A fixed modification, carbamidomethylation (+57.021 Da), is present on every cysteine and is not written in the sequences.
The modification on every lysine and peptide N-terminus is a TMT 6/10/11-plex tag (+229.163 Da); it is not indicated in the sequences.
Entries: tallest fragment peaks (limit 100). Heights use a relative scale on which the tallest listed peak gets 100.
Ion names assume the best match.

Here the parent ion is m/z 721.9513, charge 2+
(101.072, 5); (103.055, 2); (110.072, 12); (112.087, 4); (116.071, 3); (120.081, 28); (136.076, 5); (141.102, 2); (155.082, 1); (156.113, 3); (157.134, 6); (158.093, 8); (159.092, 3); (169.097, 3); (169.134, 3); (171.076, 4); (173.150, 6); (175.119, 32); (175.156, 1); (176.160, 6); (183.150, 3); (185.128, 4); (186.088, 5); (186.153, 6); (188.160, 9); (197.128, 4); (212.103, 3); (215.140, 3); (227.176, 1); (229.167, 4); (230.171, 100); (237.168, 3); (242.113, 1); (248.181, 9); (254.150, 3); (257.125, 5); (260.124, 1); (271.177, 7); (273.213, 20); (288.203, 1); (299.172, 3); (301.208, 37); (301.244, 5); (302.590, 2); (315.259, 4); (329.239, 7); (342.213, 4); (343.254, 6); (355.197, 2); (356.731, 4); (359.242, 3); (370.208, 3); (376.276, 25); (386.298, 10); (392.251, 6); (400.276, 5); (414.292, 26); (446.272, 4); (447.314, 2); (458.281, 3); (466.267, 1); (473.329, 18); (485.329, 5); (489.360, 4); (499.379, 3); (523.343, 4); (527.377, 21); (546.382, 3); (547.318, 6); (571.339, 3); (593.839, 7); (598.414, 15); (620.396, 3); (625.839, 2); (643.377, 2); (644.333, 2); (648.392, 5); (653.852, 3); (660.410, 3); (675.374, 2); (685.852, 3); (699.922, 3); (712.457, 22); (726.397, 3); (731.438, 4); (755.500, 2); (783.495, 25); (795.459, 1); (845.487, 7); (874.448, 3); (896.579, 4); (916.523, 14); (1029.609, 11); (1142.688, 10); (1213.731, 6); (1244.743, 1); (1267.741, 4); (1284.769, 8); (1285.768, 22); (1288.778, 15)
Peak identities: 175.12 y(1) +R | 288.20 y(2) +L | 359.24 y(3) +A | 446.27 y(4) +S | 547.32 y(5) +T | 660.41 y(6) +L | 731.44 y(7) +A | 845.49 y(8) +N | 916.52 y(9) +A | 1029.61 y(10) +L | 1142.69 y(11) +L | 301.21 b(1) +A | 414.29 b(2) +L | 527.38 b(3) +L | 598.41 b(4) +A | 712.46 b(5) +N | 783.50 b(6) +A | 896.58 b(7) +L | 158.09 y(1)-NH3 | 271.18 y(2)-NH3 | 342.21 y(3)-NH3 | 643.38 y(6)-NH3 | 273.21 a(1) | 386.30 a(2) | 499.38 a(3) | 755.50 a(6) | 242.11 internal-TSA-H2O | 257.13 internal-ANA | 260.12 internal-TSA | 299.17 internal-LAN | 370.21 internal-LANA | 112.09 R-NH3 immonium | 230.17 tag ion
Call: ALLANALTSALR [0.99]
PTMs: only the fixed ones; Calculated mass: 1441.8820 Da; Matched intensity: 54%; Bond coverage: 11 of 11; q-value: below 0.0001; Species: Mus musculus; Precursor neutral mass: 1441.888 Da; Stretches of unproven order: none

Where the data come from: Taxonomy: Mus musculus. Sample details: material: skeletal muscle. Enzymatic digestion was performed using trypsin. Analysis was carried out on Q Exactive HF.